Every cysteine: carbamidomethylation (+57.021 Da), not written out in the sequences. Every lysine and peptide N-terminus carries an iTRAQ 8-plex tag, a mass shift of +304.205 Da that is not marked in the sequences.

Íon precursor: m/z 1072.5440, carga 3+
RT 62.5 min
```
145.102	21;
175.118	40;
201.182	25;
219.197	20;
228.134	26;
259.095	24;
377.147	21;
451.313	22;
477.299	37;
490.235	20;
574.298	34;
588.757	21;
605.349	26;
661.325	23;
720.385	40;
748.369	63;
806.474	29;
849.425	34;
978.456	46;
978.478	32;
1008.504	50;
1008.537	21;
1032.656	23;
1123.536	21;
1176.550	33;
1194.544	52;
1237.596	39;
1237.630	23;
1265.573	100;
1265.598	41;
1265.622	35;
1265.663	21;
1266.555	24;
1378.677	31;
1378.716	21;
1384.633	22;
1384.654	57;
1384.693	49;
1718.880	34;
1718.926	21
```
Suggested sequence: TAQDEESEALLNLLFNDFLSSGQVDR [secure, 99%]
Molecular formula: C132[13C]7H219N36[15N]O50; Calculated mass: 3214.5937 Da; Precursor mass error: +5.1 ppm; Bond coverage: 17 of 25
Annotation:
ion	m/z
y1	175.118
y5	574.298
y6	661.325
y7	748.369
y9	1008.504
y10	1123.536
y11	1237.596
y12	1384.654
b2	477.299
b3	605.349
b4	720.385
b5	849.425
b6	978.478
b8	1194.544
b9	1265.573
b10	1378.677
b13	1718.880
b8-H2O	1176.550
int LN	228.134
int EE	259.095
int FND	377.147

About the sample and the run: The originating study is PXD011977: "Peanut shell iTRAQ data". The sample comes from Arachis hypogaea. Conditions of this sample: run type: fraction series; material: shell; extract: high-pH reversed-phase peptide fraction; itraq channels: mixed treatment conditions. The proteins were cleaved with trypsin. The mass spectrometer was TripleTOF 5600.